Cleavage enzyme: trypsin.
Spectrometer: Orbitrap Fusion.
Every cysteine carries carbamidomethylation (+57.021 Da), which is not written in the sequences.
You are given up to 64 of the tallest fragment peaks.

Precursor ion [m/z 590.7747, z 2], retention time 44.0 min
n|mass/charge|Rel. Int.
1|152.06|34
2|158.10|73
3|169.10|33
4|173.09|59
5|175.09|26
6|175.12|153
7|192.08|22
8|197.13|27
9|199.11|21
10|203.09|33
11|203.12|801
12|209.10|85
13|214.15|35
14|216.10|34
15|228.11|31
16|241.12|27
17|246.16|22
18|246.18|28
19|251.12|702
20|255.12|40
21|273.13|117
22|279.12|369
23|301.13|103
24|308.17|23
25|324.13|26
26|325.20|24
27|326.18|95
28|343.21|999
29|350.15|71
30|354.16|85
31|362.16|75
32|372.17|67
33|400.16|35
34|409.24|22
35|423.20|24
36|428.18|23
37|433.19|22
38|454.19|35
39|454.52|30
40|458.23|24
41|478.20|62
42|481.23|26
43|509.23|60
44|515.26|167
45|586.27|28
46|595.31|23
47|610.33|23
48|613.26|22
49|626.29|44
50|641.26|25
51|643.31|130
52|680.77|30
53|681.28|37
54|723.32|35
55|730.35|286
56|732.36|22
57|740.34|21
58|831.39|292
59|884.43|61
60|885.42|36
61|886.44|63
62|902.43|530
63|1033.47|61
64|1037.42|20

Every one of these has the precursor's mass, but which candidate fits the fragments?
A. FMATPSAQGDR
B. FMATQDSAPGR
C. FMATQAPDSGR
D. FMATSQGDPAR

Candidate D: FMATSQGDPAR. Matching the b and y ions to the spectrum gives 7 for A, 7 for B, 7 for C and 13 for D.

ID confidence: 0.99
Peak assignments:
* 169.10 = internal PA
* 173.09 = internal AT
* 175.09 = internal MA-CO
* 175.12 = y1
* 203.09 = internal MA
* 216.10 = internal SQ
* 246.16 = y2
* 251.12 = a2
* 279.12 = b2
* 325.20 = y3-H2O
* 326.18 = y3-NH3
* 343.21 = y3
* 350.15 = b3
* 433.19 = b4-H2O
* 458.23 = y4
* 515.26 = y5
* 626.29 = y6-NH3
* 643.31 = y6
* 723.32 = b7
* 730.35 = y7
* 831.39 = y8
* 884.43 = y9-H2O
* 902.43 = y9
* 1033.47 = y10